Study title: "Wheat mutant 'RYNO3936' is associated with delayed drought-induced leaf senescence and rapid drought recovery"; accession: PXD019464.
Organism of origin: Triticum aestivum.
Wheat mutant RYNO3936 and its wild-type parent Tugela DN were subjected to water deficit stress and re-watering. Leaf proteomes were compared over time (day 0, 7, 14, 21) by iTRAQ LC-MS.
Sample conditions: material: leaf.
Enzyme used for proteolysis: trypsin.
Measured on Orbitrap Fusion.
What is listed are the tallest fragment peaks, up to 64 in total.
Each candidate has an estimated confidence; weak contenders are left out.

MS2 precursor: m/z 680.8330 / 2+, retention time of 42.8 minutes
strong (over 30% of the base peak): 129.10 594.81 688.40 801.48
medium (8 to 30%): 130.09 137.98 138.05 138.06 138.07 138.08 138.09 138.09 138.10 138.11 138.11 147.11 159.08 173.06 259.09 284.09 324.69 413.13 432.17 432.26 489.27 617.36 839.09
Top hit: GDEEELAKENVK
Estimated confidence: very strong
Other candidates: none in contention
Mods: none
Molecular formula: C56H93N15O24
Monoisotopic mass: 1359.6518 Da
Explained intensity: 59%
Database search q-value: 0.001
Precursor neutral mass: 1359.651 Da
Residues the ladder does not order: G1-D2, E9-V11
Matched peaks: 129.10 y(1)-H2O | 130.09 y(1)-NH3 | 147.11 y(1) | 173.06 b(2) | 259.09 int. EE | 284.09 b(3)-H2O | 413.13 b(4)-H2O | 489.27 y(4) | 594.81 y(10)(2+) | 617.36 y(5) | 688.40 y(6) | 801.48 y(7)